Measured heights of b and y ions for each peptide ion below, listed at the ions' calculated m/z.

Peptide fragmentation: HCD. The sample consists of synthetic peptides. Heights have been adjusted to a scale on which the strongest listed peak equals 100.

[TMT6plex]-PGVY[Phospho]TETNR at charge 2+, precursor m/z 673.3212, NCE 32
175.119  100 <y1+>; 289.162  32 <y2+>; 384.244  34 <b2+>; 390.210  97 <y3+>; 483.313  50 <b3+>
519.252  10 <y4+>; 620.300  12 <y5+>; 726.343  27 <b4+>; 827.390  24 <b5+>; 863.329  25 <y6+>
956.433  75 <b6+>; 962.398  19 <y7+>; 1019.419  31 <y8+>; 1057.480  21 <b7+>; 1171.523  69 <b8+>

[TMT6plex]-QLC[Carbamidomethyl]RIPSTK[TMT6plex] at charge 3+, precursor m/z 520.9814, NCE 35
331.208  22 <y4++>; 358.229  24 <b1+>; 376.276  18 <y1+>; 387.750  2 <y5++>; 394.226  84 <b4++>
450.768  11 <b5++>; 465.800  5 <y6++>; 471.313  36 <b2+>; 477.323  18 <y2+>; 542.810  4 <b7++>
545.816  7 <y7++>; 564.355  24 <y3+>; 593.334  4 <b8++>; 602.358  51 <y8++>; 631.344  11 <b3+>
661.408  100 <y4+>; 774.492  14 <y5+>; 787.445  2 <b4+>; 900.529  2 <b5+>

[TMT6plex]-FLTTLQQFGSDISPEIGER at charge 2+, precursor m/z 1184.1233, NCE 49
175.119  37 <y1+>; 304.162  3 <y2+>; 361.183  8 <y3+>; 377.239  100 <b1+>; 474.267  24 <y4+>
490.323  46 <b2+>; 591.370  33 <b3+>; 603.310  2 <y5+>; 692.418  24 <b4+>; 700.362  10 <y6+>
787.394  4 <y7+>; 805.502  8 <b5+>; 900.479  14 <y8+>; 933.561  6 <b6+>; 1015.505  1 <y9+>
1061.619  2 <b7+>; 1159.559  1 <y11+>

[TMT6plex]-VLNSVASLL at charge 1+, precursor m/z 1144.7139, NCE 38
245.186  2 <y2+>; 329.239  100 <b1+>; 442.323  51 <b2+>; 556.366  65 <b3+>; 643.398  92 <b4+>
742.466  44 <b5+>; 813.503  37 <b6+>; 900.535  25 <b7+>; 1013.619  2 <b8+>